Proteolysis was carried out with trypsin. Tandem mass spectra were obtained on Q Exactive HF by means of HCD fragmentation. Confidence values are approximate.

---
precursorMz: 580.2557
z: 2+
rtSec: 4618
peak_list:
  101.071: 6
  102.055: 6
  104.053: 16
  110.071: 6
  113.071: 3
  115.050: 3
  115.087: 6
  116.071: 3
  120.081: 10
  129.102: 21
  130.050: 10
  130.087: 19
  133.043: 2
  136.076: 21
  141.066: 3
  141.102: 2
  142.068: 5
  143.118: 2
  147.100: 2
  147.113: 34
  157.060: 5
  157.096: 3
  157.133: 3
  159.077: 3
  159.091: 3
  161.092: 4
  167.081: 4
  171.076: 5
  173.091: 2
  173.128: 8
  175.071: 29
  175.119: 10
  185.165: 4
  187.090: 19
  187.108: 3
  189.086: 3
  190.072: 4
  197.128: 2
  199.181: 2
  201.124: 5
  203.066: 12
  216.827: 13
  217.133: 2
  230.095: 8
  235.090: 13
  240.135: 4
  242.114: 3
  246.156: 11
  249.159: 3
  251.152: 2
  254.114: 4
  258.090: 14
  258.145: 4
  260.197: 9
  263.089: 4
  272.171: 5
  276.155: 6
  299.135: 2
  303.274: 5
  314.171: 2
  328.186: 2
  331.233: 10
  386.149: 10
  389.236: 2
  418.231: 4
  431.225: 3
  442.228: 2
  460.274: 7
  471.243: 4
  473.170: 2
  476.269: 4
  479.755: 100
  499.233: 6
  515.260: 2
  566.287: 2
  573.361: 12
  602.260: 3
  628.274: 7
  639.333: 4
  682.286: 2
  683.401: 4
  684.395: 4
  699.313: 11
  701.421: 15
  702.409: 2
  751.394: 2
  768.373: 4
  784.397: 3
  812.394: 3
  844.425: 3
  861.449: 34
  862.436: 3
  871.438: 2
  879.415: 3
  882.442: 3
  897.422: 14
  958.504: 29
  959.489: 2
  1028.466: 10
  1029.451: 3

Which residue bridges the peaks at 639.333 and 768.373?
The step is 129.040; glutamate (E) has residue mass 129.043 and matches it.

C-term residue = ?
Residue: lysine (K).

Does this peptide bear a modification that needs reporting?
No modification to report.

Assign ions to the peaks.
{"y1": 147.113, "y2": 276.155, "y3": 389.236, "y4": 476.269, "y5": 639.333, "y6": 768.373, "y7": 897.422, "y8": 1028.466, "b2": 263.089, "y1-H2O": 129.102, "y1-NH3": 130.087, "y2-H2O": 258.145, "y7-H2O": 879.415, "a2": 235.090, "imm. E": 102.055, "imm. M": 104.053, "imm. Y": 136.076}

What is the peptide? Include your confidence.
#1 MMEEYSLEK, 99%
Apparently also in the isolation window: DSPC[Carbamidomethyl]QLEALK (2+), giving b2 203.066, y2 260.197, y3 331.233, y4 460.274, y5 573.361, y6 701.421, y7 861.449, y8 958.504